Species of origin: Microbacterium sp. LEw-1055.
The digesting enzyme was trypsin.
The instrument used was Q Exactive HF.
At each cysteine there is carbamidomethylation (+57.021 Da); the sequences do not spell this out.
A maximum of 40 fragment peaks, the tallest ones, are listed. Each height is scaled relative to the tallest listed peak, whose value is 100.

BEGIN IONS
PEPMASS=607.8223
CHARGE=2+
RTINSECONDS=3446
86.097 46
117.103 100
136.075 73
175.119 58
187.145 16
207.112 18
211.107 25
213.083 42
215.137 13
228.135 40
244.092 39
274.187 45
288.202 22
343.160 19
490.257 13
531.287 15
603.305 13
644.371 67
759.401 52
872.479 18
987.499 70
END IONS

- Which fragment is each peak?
  - 987.499: y8
- 644.371: y5
- 175.119: y1
- 759.401: y6
- 86.097: immonium L/I
- 274.187: y2
- 228.135: b2
- 244.092: internal QD
- 211.107: b2-NH3
- 343.160: b3
- 872.479: y7
- 531.287: y4

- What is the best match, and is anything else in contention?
  VQDLDLQEVR
Assignment confidence: 0.99